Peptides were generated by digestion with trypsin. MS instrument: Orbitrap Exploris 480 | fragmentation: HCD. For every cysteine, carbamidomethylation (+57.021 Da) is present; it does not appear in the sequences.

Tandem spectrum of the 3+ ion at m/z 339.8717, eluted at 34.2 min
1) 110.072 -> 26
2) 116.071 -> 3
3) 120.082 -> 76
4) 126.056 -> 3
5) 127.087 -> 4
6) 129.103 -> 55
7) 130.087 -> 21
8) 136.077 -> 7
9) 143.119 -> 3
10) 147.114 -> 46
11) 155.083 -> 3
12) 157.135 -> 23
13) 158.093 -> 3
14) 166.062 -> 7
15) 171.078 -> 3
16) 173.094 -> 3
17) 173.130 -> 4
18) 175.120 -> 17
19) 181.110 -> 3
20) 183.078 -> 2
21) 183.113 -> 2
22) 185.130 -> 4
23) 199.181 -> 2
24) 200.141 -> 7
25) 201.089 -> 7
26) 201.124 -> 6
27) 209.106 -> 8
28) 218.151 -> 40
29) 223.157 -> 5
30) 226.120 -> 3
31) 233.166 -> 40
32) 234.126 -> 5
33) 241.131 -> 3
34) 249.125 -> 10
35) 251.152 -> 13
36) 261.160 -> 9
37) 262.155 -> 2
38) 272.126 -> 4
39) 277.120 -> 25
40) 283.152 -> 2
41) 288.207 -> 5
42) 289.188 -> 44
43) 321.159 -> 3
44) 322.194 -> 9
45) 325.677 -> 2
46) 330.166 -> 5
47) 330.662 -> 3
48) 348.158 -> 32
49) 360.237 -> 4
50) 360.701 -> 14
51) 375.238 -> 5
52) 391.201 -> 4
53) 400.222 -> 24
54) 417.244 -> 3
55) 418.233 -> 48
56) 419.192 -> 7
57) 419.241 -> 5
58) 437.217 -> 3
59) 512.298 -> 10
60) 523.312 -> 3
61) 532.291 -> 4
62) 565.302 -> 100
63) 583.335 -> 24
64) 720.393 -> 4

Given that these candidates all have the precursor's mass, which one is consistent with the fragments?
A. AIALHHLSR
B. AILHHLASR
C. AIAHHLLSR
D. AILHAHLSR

AILHAHLSR, choice D.

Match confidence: 99%
Peak assignments:
imm(H): 110.072
y5: 583.335
a2: 157.135
y1: 175.120
y6^2: 360.701
y4: 512.298
b6^2: 322.194
y3: 375.238
y6: 720.393
b2: 185.130
y7^2: 417.244
y1-NH3: 158.093
y2: 262.155